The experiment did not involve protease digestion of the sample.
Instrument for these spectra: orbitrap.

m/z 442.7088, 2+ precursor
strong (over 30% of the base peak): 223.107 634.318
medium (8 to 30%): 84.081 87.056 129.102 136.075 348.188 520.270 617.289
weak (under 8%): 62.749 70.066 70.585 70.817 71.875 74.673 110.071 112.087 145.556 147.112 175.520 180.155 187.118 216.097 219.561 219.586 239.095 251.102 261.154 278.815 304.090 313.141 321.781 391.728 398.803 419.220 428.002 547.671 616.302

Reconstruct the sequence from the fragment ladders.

The precursor, m/z 442.7088 with charge state 2+, has neutral mass 883.403 Da.

Beginning at water plus a proton (19.018), read the y ions from the C-terminus:
y1 147.112: +128.094 = K
y2 261.154: +114.042 = N
y3 348.188: +87.034 = S
y4 419.220: +71.032 = A
y5 520.270: +101.050 = T
y6 634.318: +114.048 = N
From the last y ion up to MH+: 250.09 = a mass that would fit C + F, or S + Y

Together the steps give <gap 250.09>NTASNK, with each open stretch written as its mass.

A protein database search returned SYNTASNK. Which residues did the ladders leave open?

The gap of 250.09 is SY, calculated 250.095.
Whole peptide: calculated 883.404 Da, measured 883.403.

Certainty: 0.99
Peak annotations:
- 223.107: a2
- 634.318: y6
- 84.081: K-NH3 immonium
- 520.270: y5
- 129.102: y1-H2O
- 136.075: Y immonium
- 348.188: y3
- 617.289: y6-NH3
- 87.056: N immonium
- 419.220: y4
- 251.102: b2
- 216.097: int(NT)
- 261.154: y2
- 616.302: y6-H2O
- 147.112: y1